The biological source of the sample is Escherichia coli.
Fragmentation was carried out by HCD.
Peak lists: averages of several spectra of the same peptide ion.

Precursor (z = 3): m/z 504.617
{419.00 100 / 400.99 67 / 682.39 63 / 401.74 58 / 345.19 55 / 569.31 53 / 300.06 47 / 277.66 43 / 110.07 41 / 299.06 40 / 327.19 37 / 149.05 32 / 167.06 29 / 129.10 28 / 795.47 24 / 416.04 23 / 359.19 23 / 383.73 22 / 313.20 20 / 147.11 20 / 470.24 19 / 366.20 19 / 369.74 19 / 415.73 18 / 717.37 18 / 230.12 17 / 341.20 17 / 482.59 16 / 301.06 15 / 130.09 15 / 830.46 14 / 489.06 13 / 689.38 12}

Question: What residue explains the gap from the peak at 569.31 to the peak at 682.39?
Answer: The difference is 113.08, which corresponds to leucine or isoleucine (L/I), residue mass 113.08.

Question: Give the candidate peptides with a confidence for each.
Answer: RKGEM[+15.9949]VLIVEGHK [near certain, 99%]

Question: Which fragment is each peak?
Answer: 110.07 is immonium H | 129.10 is y1-H2O | 130.09 is y1-NH3 | 147.11 is y1 | 341.20 is y3 | 359.19 is b6++ | 415.73 is b7++ | 470.24 is y4 | 569.31 is y5 | 682.39 is y6 | 689.38 is a6 | 717.37 is b6 | 795.47 is y7 | 830.46 is b7

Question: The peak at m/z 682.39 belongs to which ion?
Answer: mz=682.39; ion=y6; description=the last 6 residues (IVEGHK), charge 1+

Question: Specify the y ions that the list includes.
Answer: y1, y3, y4, y5, y6 and y7.